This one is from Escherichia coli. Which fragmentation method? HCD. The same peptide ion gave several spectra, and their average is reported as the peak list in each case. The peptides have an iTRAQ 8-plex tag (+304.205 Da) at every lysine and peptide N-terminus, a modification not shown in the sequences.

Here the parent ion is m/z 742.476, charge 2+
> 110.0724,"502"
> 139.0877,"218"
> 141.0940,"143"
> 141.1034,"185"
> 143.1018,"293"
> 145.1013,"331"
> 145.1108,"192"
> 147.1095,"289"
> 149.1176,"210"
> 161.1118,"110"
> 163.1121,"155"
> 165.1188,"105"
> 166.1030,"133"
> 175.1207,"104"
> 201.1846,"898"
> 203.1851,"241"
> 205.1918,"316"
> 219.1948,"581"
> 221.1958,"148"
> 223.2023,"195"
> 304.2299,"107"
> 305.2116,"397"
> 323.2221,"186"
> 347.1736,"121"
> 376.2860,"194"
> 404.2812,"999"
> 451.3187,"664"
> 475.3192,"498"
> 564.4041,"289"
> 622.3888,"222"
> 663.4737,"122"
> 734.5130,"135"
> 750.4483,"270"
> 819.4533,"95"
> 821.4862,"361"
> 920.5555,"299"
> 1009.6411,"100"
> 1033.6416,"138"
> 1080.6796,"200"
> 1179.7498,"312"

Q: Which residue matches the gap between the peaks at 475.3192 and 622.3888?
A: The difference is 147.0696, which corresponds to phenylalanine (F), residue mass 147.0684.

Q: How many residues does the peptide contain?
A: 8 residues in total.

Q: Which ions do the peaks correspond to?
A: 451.3187: y1 | 564.4041: y2 | 663.4737: y3 | 734.5130: y4 | 1009.6411: y6 | 1080.6796: y7 | 404.2812: b1 | 475.3192: b2 | 622.3888: b3 | 750.4483: b4 | 821.4862: b5 | 920.5555: b6 | 1033.6416: b7 | 376.2860: a1 | 347.1736: int(AFQ) | 305.2116: tag ion

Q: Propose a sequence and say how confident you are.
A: VAFQAVIK, firm, 99%

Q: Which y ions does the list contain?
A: y1, y2, y3, y4, y6 and y7.

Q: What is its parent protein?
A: Large ribosomal subunit protein bL20 (rplT, P0A7L3), residues 34 to 41.

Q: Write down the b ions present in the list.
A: b1, b2, b3, b4, b5, b6 and b7.

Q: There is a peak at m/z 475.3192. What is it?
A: Assignment for m/z 475.3192: b2, i.e. the first 2 residues (VA), charge 1+.